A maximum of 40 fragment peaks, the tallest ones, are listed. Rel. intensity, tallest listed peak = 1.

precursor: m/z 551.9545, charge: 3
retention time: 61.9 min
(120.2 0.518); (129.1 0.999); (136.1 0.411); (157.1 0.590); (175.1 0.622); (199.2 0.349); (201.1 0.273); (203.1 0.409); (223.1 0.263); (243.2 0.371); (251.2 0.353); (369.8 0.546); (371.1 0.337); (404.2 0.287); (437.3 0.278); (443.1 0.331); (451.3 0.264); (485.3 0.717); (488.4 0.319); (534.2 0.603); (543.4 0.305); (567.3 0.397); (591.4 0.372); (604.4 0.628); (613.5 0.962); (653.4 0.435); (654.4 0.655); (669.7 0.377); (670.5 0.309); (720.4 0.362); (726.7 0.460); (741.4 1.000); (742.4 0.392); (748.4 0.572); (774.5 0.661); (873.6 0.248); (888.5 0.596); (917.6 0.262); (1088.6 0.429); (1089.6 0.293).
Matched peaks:
741.4  y6
129.1  y1-H2O
613.5  y10^2+
654.4  y5
175.1  a2
888.5  y7
120.2  immonium F
726.7  y12^2+
653.4  b6
1088.6  y9
136.1  immonium Y
203.1  b2
567.3  y4
742.4  y6 13C
669.7  y11^2+
1089.6  y9 13C
404.2  y3
Possible identities: {"SDILHSIFSSYKEK": "secure, 99%"}
Mods: none; Precursor error: +0.4 ppm; Cleavages seen: 10 of 13; From protein: Importin-5 (IPO5, O00410); Termini: one end was not made by the enzyme; Order not fixed by the main ion series: S1-D2, K12-K14

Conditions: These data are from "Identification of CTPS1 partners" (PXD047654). The biological material was derived from Homo sapiens. Experimental condition: strain: HEK293T; material: cells; extract: GFP-Trap immunoprecipitate, on-bead tryptic digest. Protein cleavage by trypsin. Measured on Orbitrap Fusion (HCD). Fragments were measured at unit resolution, so match them within 0.5 m/z.